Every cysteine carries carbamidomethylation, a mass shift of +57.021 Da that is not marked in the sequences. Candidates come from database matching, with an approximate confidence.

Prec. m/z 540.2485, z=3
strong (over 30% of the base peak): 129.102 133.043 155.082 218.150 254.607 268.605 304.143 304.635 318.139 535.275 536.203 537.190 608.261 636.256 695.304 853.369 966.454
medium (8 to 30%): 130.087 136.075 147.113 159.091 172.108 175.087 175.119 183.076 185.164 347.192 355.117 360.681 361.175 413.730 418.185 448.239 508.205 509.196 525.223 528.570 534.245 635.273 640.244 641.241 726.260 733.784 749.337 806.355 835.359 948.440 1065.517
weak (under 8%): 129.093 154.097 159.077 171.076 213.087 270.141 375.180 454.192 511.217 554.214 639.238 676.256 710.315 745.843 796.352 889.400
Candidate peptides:
1. QAGCHVIGTCSTEAK: 99%
Formula: C64H107N21O24S2; Calculated monoisotopic mass: 1617.7239 Da; Precursor mass error: -0.2 ppm; Intensity explained: 69%; Backbone bonds with an ion: 12 of 14; Species: Nematostella vectensis
Ion assignments:
y1-H2O+: 129.102
y1-NH3+: 130.087
imm C(cam): 133.043
y1+: 147.113
int GT: 159.077
a2+: 172.108
b2-NH3+: 183.076
y2+: 218.150
b5-H2O++: 268.605
b6-H2O++: 318.139
y3+: 347.192
int GCH: 355.117
y8-H2O++: 418.185
y4+: 448.239
precursor-H2O+++: 534.245
y5+: 535.275
b5-H2O+: 536.203
b5-NH3+: 537.190
b5+: 554.214
b6-H2O+: 635.273
b6-NH3+: 636.256
y6+: 695.304
y13++: 710.315
y14++: 745.843
b7-NH3+: 749.337
y7+: 796.352
b8-NH3+: 806.355
y8-H2O+: 835.359
y8+: 853.369
y9-H2O+: 948.440
y9+: 966.454
y10+: 1065.517

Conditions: The biological material was derived from Nematostella vectensis. Peptides were generated by digestion with trypsin. Instrument: Q Exactive; fragmentation: HCD.